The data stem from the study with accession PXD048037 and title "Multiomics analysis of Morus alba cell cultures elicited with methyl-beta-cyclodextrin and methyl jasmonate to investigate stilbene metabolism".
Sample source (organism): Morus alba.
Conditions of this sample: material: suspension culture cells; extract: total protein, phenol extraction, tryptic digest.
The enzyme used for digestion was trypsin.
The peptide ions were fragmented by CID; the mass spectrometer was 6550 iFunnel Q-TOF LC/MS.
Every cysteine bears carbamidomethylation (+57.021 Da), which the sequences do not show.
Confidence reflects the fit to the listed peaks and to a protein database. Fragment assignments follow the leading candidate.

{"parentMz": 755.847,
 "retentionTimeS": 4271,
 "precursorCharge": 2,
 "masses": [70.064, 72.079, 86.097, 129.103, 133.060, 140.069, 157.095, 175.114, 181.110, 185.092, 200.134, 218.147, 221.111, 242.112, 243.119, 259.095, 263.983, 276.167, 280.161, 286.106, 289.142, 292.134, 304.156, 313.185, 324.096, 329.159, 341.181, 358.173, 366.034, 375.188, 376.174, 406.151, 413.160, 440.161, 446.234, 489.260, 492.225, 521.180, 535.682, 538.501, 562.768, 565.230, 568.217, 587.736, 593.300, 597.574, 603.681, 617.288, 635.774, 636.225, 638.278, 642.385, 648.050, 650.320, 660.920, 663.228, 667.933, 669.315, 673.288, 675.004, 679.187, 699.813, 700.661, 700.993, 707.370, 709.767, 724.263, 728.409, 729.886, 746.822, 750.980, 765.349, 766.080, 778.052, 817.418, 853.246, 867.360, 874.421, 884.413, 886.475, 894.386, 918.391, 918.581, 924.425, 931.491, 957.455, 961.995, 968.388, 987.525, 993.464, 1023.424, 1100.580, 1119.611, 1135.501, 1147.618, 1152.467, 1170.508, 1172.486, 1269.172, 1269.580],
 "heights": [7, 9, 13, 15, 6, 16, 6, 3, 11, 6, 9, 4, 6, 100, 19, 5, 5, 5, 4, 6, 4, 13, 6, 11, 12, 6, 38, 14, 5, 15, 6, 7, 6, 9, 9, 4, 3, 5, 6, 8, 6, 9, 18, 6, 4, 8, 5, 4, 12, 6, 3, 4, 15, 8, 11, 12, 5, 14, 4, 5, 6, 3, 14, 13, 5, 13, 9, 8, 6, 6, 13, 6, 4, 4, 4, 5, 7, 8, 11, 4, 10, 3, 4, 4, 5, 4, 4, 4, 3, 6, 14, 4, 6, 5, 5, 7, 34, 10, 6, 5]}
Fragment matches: 72.079 is V immonium, 157.095 is a2, 175.114 is y1, 185.092 is b2, 242.112 is b3, 304.156 is y2, 313.185 is a4, 341.181 is b4, 358.173 is y3-NH3, 446.234 is y4, 593.300 is y5, 617.288 is b6, 650.320 is y6, 746.822 is parent-H2O++, 765.349 is y7, 894.386 is y8, 918.391 is b9, 1023.424 is y9, 1152.467 is y10-H2O, 1170.508 is y10, 1269.580 is y11
Sequence: (ac)-AAGVFEEDGFAAER
Confidence in the match: confident, 99%
Modified residues: acetylation on the N-terminus; Formula: C66H95N17O24; Calculated monoisotopic mass: 1509.6736 Da; Matched intensity: 34%; Backbone bonds with an ion: 11 of 13; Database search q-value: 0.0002; Source protein: Inosine-5'-monophosphate dehydrogenase (L484_019247, W9RD41); Order taken from the database: A1-A2